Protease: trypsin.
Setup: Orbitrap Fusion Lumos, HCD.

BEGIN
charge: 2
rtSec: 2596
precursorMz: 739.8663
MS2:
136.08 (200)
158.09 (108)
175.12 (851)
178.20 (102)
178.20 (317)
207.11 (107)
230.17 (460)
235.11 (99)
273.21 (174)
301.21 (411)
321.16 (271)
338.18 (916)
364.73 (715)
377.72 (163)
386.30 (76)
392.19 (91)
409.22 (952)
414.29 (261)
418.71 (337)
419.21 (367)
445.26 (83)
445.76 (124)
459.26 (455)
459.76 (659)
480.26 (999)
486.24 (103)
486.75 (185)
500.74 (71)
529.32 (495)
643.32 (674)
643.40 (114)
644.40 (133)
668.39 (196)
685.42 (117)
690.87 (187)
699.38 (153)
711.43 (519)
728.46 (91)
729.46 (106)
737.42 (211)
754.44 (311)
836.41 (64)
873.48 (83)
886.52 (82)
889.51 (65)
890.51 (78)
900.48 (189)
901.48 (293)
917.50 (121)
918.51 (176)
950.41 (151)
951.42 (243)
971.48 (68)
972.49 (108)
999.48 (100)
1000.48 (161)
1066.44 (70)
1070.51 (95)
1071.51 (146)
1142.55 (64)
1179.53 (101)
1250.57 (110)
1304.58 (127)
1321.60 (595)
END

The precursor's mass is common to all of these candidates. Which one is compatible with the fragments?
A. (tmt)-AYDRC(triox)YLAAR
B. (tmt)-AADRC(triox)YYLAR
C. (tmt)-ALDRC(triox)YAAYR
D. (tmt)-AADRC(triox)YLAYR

C, that is, (tmt)-ALDRC(triox)YAAYR.

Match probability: 90%
What each peak is:
m/z 136.08: Y immonium
m/z 158.09: y1-17
m/z 175.12: y1
m/z 207.11: YA-28 internal
m/z 230.17: tag ion
m/z 235.11: YA internal
m/z 273.21: a1
m/z 301.21: b1
m/z 321.16: y2-17
m/z 338.18: y2
m/z 386.30: a2
m/z 392.19: y3-17
m/z 409.22: y3
m/z 414.29: b2
m/z 418.71: b5^2+
m/z 480.26: y4
m/z 529.32: b3
m/z 643.32: y5
m/z 668.39: b4-17
m/z 685.42: b4
m/z 836.41: b5
m/z 950.41: y7
m/z 971.48: a6
m/z 999.48: b6
m/z 1070.51: b7